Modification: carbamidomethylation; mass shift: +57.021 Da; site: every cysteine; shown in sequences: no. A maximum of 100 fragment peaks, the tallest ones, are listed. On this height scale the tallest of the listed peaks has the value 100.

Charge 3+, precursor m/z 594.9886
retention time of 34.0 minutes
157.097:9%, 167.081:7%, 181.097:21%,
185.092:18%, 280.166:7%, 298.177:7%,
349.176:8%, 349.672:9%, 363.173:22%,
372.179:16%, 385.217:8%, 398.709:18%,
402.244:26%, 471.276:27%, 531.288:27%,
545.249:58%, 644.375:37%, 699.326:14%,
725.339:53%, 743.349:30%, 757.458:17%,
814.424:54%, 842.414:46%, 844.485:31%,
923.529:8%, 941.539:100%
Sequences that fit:
  RDLCPTVPSLIELNR (prob. 0.99)
Elemental formula: C76H131N23O24S
Precursor mass error: -1.0 ppm
Explained intensity: 90%
Cleavages seen: 9 of 14
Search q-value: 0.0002
Precursor neutral mass: 1781.944 Da
Interpreted peaks: 157.097 (int PS-CO) | 167.081 (int PS-H2O) | 185.092 (int PS) | 280.166 (int PTV-H2O) | 298.177 (int PTV) | 363.173 (b6-H2O 2+) | 372.179 (b6 2+) | 385.217 (b3) | 402.244 (y3) | 471.276 (y8 2+) | 531.288 (y4) | 545.249 (b4) | 644.375 (y5) | 725.339 (b6-H2O) | 743.349 (b6) | 757.458 (y6) | 814.424 (a7) | 842.414 (b7) | 844.485 (y7) | 923.529 (y8-H2O) | 941.539 (y8)

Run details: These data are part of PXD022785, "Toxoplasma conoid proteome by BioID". The sample derives from Toxoplasma gondii RH. The enzyme used for digestion was trypsin. Analysis was carried out on Q Exactive.